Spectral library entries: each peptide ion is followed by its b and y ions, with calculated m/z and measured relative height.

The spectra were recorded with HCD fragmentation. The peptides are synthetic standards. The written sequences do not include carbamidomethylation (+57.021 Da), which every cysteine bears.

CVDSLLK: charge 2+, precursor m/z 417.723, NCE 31
147.113	56	y1
260.106	15	b2
260.197	32	y2
337.708	1	y6 2+
373.281	6	y3
375.133	11	b3
460.313	21	y4
462.165	5	b4
575.249	3	b5
575.340	100	y5
674.408	30	y6

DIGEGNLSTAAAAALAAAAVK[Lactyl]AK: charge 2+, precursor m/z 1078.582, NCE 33
147.113	14	y1
218.150	17	y2
229.118	26	b2
286.140	23	b3
415.182	11	b4
418.266	100	y3
472.204	5	b5
517.334	51	y4
586.247	24	b6
588.372	46	y5
659.409	49	y6
699.331	46	b7
730.446	56	y7
786.363	8	b8
801.483	68	y8
887.411	3	b9
914.567	48	y9
958.448	7	b10
985.604	57	y10
1029.485	6	b11
1056.641	84	y11
1100.522	6	b12
1127.678	83	y12
1171.559	2	b13
1198.715	77	y13
1242.596	3	b14
1269.753	54	y14
1370.800	57	y15
1457.832	84	y16
1570.916	19	y17
1684.959	4	y18
1741.981	4	y19

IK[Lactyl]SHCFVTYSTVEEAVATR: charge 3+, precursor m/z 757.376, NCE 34
175.119	23	y1
201.123	9	b3 2+
276.167	7	y2
314.207	9	b2
347.204	26	y3
446.272	21	y4
517.309	44	y5
538.298	5	b4
646.352	41	y6
775.394	100	y7
874.463	39	y8
944.466	7	b7
975.511	27	y9
1062.543	35	y10
1225.606	13	y11
1326.654	6	y12

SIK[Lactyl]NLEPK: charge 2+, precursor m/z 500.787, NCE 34
147.113	36	y1
201.123	20	b2
244.166	93	y2
258.145	3	b4 2+
373.208	7	y3
400.729	6	y6 2+
401.239	10	b3
457.271	2	y7 2+
486.292	9	y4
515.282	3	b4
600.335	30	y5
628.366	4	b5
800.451	100	y6
913.535	1	y7

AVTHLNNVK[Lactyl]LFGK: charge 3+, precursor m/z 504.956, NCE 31
147.113	30	y1
171.113	49	b2
204.134	58	y2
272.160	12	b3
332.705	1	y5 2+
351.203	71	y3
375.698	8	b7 2+
382.239	1	y6 2+
425.233	3	b8 2+
464.287	56	y4
621.354	4	y10 2+
664.403	100	y5
671.878	20	y11 2+
750.389	33	b7
763.471	14	y6
849.458	21	b8
991.557	8	y8
1049.574	2	b9
1104.641	5	y9
1162.658	1	b10

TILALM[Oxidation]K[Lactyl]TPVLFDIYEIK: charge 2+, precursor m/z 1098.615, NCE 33
147.113	18	y1
215.139	58	b2
260.197	34	y2
328.223	47	b3
389.239	10	y3
399.260	34	b4
512.344	5	b5
552.303	26	y4
665.387	29	y5
780.414	16	y6
927.482	19	y7
1040.566	20	y8
1236.688	100	y10
1337.735	41	y11
1537.851	22	y12
1797.971	5	y14

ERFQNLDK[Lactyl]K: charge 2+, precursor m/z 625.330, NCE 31
147.113	42	y1
281.143	1	b4 2+
286.151	11	b2
347.229	80	y2
394.706	1	b6 2+
409.224	1	y6 2+
433.219	24	b3
452.220	1	b7 2+
462.256	8	y3
560.809	4	y8 2+
561.278	33	b4
675.321	13	b5
689.383	8	y5
788.405	10	b6
817.441	1	y6
903.432	100	b7
964.510	5	y7
1103.548	20	b8

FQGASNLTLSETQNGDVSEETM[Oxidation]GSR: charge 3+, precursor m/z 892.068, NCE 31
175.119	100	y1
262.151	2	y2
276.134	20	b2
319.172	12	y3
333.156	7	b3
466.208	11	y4
491.225	2	b5
506.224	1	y9 2+
567.255	15	y5
605.268	8	b6
696.298	11	y6
763.823	1	y14 2+
825.341	11	y7
912.373	64	y8
932.484	4	b9
1011.441	14	y9
1126.468	5	y10
1148.558	7	b11
1183.490	12	y11
1249.606	2	b12
1297.532	13	y12
1377.664	1	b13
1425.591	2	y13
1742.713	2	y16

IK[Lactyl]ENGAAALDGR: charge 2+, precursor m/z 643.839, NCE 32
175.119	22	y1
232.140	43	y2
314.207	57	b2
337.185	11	y7 2+
347.167	10	y3
414.217	1	b8 2+
422.717	1	y9 2+
460.251	11	y4
487.239	2	y10 2+
531.289	24	y5
587.297	11	y11 2+
602.326	24	y6
673.363	11	y7
730.384	24	y8
756.389	2	b7
844.427	44	y9
973.470	100	y10
1055.537	1	b10
1173.586	9	y11

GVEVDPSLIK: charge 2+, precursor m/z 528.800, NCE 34
147.113	12	y1
157.097	45	b2
260.197	11	y2
279.186	7	y5 2+
286.140	15	b3
336.700	3	y6 2+
373.281	5	y3
385.208	2	b4
460.313	7	y4
557.366	100	y5
672.393	29	y6
771.461	23	y7
900.504	36	y8